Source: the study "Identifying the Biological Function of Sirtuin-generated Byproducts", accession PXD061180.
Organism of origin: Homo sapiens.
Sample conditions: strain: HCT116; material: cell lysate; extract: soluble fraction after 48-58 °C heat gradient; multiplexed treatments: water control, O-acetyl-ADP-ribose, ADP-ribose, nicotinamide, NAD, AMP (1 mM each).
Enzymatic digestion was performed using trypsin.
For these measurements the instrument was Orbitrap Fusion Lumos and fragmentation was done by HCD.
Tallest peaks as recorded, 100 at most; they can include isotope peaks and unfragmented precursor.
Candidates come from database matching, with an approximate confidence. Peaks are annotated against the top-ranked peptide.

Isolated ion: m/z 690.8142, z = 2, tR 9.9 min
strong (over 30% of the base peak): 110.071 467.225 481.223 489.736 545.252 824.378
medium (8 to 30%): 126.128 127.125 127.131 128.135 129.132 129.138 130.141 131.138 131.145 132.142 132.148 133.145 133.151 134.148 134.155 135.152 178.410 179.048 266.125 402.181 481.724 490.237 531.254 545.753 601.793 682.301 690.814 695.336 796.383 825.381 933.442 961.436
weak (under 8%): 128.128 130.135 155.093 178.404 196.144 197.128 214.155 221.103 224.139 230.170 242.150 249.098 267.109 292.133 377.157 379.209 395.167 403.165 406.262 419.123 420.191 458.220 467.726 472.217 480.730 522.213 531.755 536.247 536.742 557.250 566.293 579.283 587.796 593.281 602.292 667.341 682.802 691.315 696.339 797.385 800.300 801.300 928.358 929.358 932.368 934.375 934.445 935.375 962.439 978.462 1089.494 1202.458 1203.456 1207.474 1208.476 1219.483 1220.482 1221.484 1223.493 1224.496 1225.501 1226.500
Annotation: 179.048 y1 +C(+57.02), 292.133 y2 +L, 420.191 y3 +Q, 557.250 y4 +H, 406.262 b1 +(+304.21)-T, 566.293 b2 +C(+57.02), 695.336 b3 +E, 824.378 b4 +E, 961.436 b5 +H, 481.223 b5²⁺, 1089.494 b6 +Q, 545.252 b6²⁺, 601.793 b7²⁺ +L, 402.181 y3-H2O, 403.165 y3-NH3, 472.217 b5-H2O²⁺, 536.247 b6-H2O²⁺, 593.281 b7-NH3²⁺, 667.341 a3, 796.383 a4, 933.442 a5, 682.301 parent-NH3²⁺, 690.814 parent²⁺, 214.155 int(QL-CO), 242.150 int(QL), 249.098 int(EH-H2O), 266.125 int(HQ), 267.109 int(EH), 377.157 int(EHQ-H2O), 379.209 int(HQL), 395.167 int(EHQ), 419.123 int(C(+57.02)EE), 110.071 imm H, 126.128 tag reporter, 127.125 tag reporter, 127.131 tag reporter, 128.128 tag reporter, 128.135 tag reporter, 129.132 tag reporter, 129.138 tag reporter, 130.135 tag reporter, 130.141 tag reporter, 131.138 tag reporter, 131.145 tag reporter, 132.142 tag reporter, 132.148 tag reporter, 133.145 tag reporter, 133.151 tag reporter, 134.148 tag reporter, 134.155 tag reporter, 135.152 tag reporter, 481.724 b5²⁺ M+1, 545.753 b6²⁺ M+1, 602.292 b7²⁺ M+1, 682.802 parent-NH3²⁺ M+1, 691.315 parent²⁺ M+1, 696.339 b3 M+1, 797.385 a4 M+1, 825.381 b4 M+1, 934.445 a5 M+1, 962.439 b5 M+1
Likeliest peptide: (+304.21)-TC(+57.02)EEHQLC(+57.02) (very strong, 99%)
Modifications: a TMTpro tag on the N-terminus, carbamidomethylation on C2 and carbamidomethylation on C8
Intensity explained: 75%
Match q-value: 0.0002
Residues whose order the peaks leave open: none